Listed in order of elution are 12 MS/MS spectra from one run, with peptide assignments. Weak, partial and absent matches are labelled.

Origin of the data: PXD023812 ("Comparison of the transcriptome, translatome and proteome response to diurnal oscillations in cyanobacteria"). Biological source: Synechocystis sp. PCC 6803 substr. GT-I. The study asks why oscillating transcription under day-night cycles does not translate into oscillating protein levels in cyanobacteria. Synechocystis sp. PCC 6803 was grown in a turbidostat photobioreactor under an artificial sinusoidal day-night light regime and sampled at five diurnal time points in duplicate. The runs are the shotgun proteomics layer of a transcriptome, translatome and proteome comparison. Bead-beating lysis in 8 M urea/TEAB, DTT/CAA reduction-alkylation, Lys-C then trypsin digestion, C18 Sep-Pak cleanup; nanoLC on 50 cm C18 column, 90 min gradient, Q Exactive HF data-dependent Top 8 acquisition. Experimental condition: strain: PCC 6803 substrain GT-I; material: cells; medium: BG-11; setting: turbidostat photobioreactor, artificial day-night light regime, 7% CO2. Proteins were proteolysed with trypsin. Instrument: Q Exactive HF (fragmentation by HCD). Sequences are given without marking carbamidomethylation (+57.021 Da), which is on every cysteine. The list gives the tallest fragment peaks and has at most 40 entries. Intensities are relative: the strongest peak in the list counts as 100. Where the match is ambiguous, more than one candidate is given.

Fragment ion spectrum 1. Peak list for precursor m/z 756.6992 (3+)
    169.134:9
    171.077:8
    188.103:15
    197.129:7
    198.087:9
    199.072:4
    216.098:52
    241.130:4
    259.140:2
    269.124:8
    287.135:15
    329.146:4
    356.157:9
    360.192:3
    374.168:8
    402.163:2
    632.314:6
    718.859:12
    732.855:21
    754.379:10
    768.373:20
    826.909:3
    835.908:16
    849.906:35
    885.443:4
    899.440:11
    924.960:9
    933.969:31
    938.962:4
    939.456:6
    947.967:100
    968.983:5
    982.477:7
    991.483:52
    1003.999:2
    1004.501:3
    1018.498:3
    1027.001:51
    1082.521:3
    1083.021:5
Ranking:
- NTASPVYAGS[Formyl]TAESLRGTSAGSR (prob. 0.05)
- NTASPVYAGSTAESLRGTS[Formyl]AGSR (prob. 0.05)
- NTASPVYAGSTAESLRGTSAGS[Formyl]R (prob. 0.05)
- NTASPVYAGSTAES[Formyl]LRGTSAGSR (prob. 0.05)
The doubt is over which residue is modified.
Peak annotations, assuming the first:
947.97	y19^2+
216.10	b2
991.48	y20^2+
1027.00	y21^2+
849.91	y17^2+
732.86	y15^2+
768.37	y16^2+
188.10	a2
287.14	b3
899.44	y18^2+
198.09	b2-18
356.16	b4-18
169.13	PV-28 internal
269.12	b3-18
374.17	b4
197.13	PV internal
982.48	y20-18^2+
939.46	y19-17^2+
938.96	y19-18^2+
199.07	b2-17
360.19	PVY internal
259.14	a3

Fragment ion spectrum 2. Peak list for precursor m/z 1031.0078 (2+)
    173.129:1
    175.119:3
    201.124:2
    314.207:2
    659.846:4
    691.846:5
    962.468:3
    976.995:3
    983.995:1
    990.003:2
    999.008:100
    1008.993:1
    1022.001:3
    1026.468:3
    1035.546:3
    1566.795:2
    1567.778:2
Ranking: not identified

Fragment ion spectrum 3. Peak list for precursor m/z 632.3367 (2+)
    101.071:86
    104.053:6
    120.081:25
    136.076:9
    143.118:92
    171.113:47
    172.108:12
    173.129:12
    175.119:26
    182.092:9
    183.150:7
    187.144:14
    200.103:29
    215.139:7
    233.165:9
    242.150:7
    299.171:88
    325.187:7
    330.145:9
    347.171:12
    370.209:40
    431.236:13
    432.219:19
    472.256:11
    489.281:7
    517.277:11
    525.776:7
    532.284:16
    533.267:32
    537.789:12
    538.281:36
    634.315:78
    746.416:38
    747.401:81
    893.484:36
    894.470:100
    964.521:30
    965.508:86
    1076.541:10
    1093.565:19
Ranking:
- GIQAFLTTGAQ[Deamidated]R (prob. 0.90)
Peak annotations:
894.47	y8
143.12	a2
299.17	b3
101.07	imm(Q)
965.51	y9
747.40	y7
634.32	y6
171.11	b2
370.21	b4
538.28	y10-18^2+
533.27	y5
200.10	QA internal
175.12	y1
120.08	imm(F)
432.22	y4
1093.57	y10
187.14	LT-28 internal
347.17	QAF internal
172.11	QA-28 internal
517.28	b5
1076.54	y10-17
215.14	LT internal
242.15	IQ internal
489.28	a5

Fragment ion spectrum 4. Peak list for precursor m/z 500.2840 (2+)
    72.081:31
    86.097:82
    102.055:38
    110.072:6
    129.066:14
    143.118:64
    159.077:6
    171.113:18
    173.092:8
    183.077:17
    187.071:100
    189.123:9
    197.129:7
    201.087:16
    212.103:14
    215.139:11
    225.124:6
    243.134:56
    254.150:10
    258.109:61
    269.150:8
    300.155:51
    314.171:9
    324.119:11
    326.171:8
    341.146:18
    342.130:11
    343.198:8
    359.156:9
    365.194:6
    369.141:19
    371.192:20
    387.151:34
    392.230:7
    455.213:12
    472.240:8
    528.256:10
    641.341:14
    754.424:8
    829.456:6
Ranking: unidentified

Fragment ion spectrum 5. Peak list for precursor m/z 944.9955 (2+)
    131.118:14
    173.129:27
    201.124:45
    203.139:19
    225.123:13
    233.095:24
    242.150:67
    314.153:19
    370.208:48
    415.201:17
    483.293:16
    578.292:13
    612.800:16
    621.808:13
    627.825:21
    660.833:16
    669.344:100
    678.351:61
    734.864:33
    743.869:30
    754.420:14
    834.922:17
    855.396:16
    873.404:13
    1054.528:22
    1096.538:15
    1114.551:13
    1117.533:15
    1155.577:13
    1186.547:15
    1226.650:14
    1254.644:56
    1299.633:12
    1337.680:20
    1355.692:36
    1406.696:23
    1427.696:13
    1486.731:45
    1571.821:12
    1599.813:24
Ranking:
- LQQIN[Deamidated]RQGDTVTMISLA (prob. 0.95)
Peak annotations:
669.34	b12-18^2+
242.15	b2
678.35	b12^2+
1254.64	b11
370.21	b3
201.12	TV internal
1486.73	b13
1355.69	b12
734.86	b13-18^2+
743.87	b13^2+
173.13	TV-28 internal
1599.81	b14
233.10	TM internal
1406.70	y13
1054.53	b9
627.83	b11^2+
1337.68	b12-18
203.14	y2
834.92	b15-18^2+
483.29	b4
754.42	b6
1226.65	a11
1155.58	b10
578.29	b10^2+
225.12	b2-17
1571.82	a14

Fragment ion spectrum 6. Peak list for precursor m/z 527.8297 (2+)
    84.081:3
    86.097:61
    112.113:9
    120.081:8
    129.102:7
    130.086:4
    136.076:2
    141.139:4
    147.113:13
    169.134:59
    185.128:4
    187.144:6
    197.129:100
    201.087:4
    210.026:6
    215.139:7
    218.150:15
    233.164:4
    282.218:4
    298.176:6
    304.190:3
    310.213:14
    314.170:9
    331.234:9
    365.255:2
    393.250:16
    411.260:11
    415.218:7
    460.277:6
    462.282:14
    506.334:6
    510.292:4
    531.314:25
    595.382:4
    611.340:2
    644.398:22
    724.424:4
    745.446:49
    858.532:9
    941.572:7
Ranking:
- [Delta:H(2)C(2)]-LGLTIAEIAK (prob. 0.75)
Peak annotations:
197.13	b2
86.10	imm(L/I)
169.13	a2
745.45	y7
531.31	y5
644.40	y6
393.25	b4-18
218.15	y2
310.21	b3
147.11	y1
411.26	b4
112.11	a1
858.53	y8
314.17	IAE internal
331.23	y3
415.22	TIAE internal
129.10	y1-18
215.14	LT internal
187.14	LT-28 internal
506.33	b5-18
460.28	y4
595.38	b6
130.09	y1-17
724.42	b7
185.13	IA internal
201.09	AE internal
282.22	a3
84.08	imm(K-17)

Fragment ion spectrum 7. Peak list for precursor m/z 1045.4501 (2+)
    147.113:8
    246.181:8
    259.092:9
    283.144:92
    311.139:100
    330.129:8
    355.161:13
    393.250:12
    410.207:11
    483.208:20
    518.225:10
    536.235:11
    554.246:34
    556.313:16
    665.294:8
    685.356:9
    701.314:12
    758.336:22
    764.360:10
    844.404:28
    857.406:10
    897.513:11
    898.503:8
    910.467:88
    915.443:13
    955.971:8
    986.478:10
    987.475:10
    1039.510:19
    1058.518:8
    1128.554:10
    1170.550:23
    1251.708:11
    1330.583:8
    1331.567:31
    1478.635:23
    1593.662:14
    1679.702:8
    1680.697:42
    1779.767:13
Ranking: no peptide assigned

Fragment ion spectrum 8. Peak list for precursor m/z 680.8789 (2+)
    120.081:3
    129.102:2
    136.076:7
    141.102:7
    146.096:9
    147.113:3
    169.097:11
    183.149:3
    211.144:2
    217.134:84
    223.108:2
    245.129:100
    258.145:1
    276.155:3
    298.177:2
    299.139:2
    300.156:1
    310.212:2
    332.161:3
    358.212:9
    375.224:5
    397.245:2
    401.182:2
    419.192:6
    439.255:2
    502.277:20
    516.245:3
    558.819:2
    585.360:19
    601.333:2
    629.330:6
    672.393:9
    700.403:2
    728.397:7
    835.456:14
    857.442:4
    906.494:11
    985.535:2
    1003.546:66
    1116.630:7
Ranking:
- [Delta:H(2)C(2)]-AFLPAYSPIVEK (prob. 0.80)
Peak annotations:
245.13	b2
217.13	a2
1003.55	y9
502.28	y9^2+
585.36	y5
835.46	y7
906.49	y8
169.10	PA internal
672.39	y6
358.21	b3
136.08	imm(Y)
1116.63	y10
141.10	PA-28 internal
629.33	PAYSPI internal
419.19	PAYS internal
375.22	y3
147.11	y1
332.16	PAY internal
120.08	imm(F)
276.16	y2
183.15	LP-28 internal
516.25	PAYSP internal
211.14	LP internal
985.54	y9-18
439.26	PIVE internal
129.10	y1-18
298.18	SPI internal
397.25	SPIV internal
310.21	PIV internal
558.82	y10^2+
258.15	y2-18

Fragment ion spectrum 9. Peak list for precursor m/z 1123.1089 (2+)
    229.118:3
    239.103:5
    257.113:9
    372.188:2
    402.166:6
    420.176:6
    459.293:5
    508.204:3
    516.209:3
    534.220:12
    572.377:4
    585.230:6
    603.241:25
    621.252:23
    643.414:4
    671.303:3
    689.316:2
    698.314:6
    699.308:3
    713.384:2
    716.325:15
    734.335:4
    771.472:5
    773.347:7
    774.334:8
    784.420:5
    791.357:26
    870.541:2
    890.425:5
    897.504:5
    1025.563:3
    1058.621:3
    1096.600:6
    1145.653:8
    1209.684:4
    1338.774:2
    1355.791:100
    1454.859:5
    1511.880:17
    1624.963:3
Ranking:
- [Delta:H(2)C(2)]-ETYNSLGVPISSTVQAIQAIK (prob. 0.85)
Peak annotations:
1355.79	y13
791.36	b7
603.24	b5-18
621.25	b5
1511.88	y15
716.33	b6-18
534.22	b4
257.11	b2
1145.65	y11
774.33	b7-17
773.35	b7-18
420.18	b3
402.17	b3-18
239.10	b2-18
459.29	y4
771.47	y7
1454.86	y14
890.43	b8
643.41	y6
734.34	b6
572.38	y5
516.21	b4-18
1624.96	y16
1058.62	y10
229.12	a2
1338.77	y13-17
372.19	NSLG internal
870.54	y8

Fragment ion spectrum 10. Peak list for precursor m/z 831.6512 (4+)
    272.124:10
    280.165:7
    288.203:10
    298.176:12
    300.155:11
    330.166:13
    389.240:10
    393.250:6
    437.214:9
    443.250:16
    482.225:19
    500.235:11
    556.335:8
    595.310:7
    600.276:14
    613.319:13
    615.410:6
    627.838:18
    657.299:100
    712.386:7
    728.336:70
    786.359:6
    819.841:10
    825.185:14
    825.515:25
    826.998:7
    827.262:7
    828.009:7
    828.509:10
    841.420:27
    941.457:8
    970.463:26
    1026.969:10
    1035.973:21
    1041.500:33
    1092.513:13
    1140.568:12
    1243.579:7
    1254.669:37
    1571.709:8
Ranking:
- EAALDIVNDPN[Deamidated]GITRGDCSAIVAEIAGYFDR (prob. 0.75)
Peak annotations:
657.30	y5
728.34	y6
1041.50	y9
841.42	y7
970.46	y8
1035.97	b20^2+
482.23	b5-18
600.28	y4
1092.51	b21^2+
613.32	b6
1140.57	y10
300.16	ALD internal
500.24	b5
272.12	b3
1026.97	b20-18^2+
437.21	y3
941.46	b9
712.39	b7
595.31	b6-18

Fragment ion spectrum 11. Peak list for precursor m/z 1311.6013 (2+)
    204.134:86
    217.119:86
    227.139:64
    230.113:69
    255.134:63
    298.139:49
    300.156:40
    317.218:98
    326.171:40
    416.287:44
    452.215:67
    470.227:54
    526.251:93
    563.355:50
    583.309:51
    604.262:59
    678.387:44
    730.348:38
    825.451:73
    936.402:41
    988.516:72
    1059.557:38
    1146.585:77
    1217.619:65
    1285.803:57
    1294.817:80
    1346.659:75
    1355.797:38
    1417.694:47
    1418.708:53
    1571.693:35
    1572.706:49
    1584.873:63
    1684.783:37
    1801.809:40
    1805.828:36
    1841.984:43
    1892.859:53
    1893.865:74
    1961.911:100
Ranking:
- [Delta:H(2)C(2)]-EVASGLM[Oxidation]SSDDAAEASAYFDFVIGK (prob. 0.90)
Peak annotations:
317.22	y3
204.13	y2
1146.59	y10
1346.66	y12
1893.87	y18 isotope
825.45	y7
988.52	y8
230.11	ASA internal
452.22	b5-18
1217.62	y11
227.14	a2
255.13	b2
470.23	b5
1418.71	y13 isotope
1892.86	y18
583.31	b6
563.36	y5
1417.69	y13
416.29	y4
678.39	y6
326.17	b3
1059.56	y9
730.35	b7
1805.83	y17

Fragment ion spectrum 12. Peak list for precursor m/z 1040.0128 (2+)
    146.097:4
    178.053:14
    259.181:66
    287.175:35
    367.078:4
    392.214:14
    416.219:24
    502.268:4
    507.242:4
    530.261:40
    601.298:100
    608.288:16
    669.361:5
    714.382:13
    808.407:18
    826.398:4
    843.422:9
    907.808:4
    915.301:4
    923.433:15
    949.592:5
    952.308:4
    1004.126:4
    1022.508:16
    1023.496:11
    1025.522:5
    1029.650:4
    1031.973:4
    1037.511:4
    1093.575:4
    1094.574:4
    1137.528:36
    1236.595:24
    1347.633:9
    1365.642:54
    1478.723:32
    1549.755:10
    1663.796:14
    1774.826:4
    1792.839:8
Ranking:
- [Delta:H(2)C(2)]-FLENAIEVDVDSLTDSTGK (prob. 0.85)
Peak annotations:
601.30	b5
259.18	a2
1365.64	y13
530.26	b4
1137.53	y11
287.18	b2
1478.72	y14
416.22	b3
1236.60	y12
808.41	y8
608.29	y6
1022.51	y10
923.43	y9
392.21	y4
1663.80	y16
714.38	b6
1549.76	y15
843.42	b7
1347.63	y13-18
1792.84	y17
507.24	y5
146.10	a1
502.27	a4
1774.83	b16
826.40	b7-17